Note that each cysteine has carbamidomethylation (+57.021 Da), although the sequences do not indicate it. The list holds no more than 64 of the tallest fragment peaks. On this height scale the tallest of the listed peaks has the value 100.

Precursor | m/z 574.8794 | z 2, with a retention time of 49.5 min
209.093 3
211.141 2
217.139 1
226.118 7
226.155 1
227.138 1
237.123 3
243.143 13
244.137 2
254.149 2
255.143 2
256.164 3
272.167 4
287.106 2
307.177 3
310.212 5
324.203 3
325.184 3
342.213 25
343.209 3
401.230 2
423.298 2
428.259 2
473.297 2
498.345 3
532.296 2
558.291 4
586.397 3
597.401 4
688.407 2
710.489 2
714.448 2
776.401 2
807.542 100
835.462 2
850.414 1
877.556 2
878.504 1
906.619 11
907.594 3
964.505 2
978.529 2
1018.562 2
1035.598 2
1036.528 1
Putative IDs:
1) NKVPIVILPR: confident
Molecular formula: C54H97N15O12 | Theoretical neutral mass: 1147.7441 Da | Share of listed intensity explained: 74% | Bond coverage: 6 of 9 | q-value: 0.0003 | Protein: Peroxisomal sarcosine oxidase (pipox, A0A8C7U5T8) | Organism: Oncorhynchus mykiss | Observed mass: 1147.744 Da | Order not fixed by the main ion series: N1-K2, P9-R10
Identified fragments:
211.141,internal PI
226.118,b2-NH3
243.143,b2
255.143,y2-NH3
272.167,y2
310.212,internal VPI
324.203,b3-H2O
325.184,b3-NH3
342.213,b3
423.298,internal PIVI
498.345,y4
597.401,y5
710.489,y6
807.542,y7
906.619,y8

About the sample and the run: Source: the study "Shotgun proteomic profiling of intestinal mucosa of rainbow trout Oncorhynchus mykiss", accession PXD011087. The sample is from Oncorhynchus mykiss. Sample conditions: material: posterior intestinal mucosa; treatment: Yersinia ruckeri biotype 2 (A7959-11) bath exposure; time: 3 days post exposure; extract: FASP tryptic digest. Protease: trypsin. The mass spectrometer used for acquisition was TripleTOF 5600.